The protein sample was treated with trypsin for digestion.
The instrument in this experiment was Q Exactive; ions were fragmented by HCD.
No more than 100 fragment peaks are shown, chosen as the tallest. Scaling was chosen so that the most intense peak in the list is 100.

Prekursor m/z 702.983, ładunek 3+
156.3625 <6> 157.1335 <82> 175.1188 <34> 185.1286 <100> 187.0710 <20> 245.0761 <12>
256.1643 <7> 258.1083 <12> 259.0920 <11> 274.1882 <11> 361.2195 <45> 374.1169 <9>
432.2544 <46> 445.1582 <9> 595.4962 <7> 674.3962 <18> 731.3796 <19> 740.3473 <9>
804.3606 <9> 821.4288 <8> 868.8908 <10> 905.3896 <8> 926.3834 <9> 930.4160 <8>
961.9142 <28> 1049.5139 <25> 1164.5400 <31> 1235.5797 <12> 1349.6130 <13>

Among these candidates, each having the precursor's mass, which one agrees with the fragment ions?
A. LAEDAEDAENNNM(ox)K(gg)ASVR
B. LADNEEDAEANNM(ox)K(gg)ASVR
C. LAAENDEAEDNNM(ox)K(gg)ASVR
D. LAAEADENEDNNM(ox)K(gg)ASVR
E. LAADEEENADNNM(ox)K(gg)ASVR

E, which is LAADEEENADNNM(ox)K(gg)ASVR. b and y ions matched in the spectrum: 10 for A, 9 for B, 12 for C, 12 for D and 16 for E.

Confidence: firm
Peak labels: {"175.1188": "y1", "274.1882": "y2", "361.2195": "y3", "432.2544": "y4", "674.3962": "y5", "821.4288": "y6", "1049.5139": "y8", "1164.5400": "y9", "1235.5797": "y10", "1349.6130": "y11", "804.3606": "y13^2+", "868.8908": "y14^2+", "926.3834": "y15^2+", "961.9142": "y16^2+", "185.1286": "b2", "256.1643": "b3", "157.1335": "a2", "187.0710": "int(AD)", "245.0761": "int(DE)", "258.1083": "int(AAD)", "259.0920": "int(EE)", "374.1169": "int(DEE)", "445.1582": "int(ADEE)"}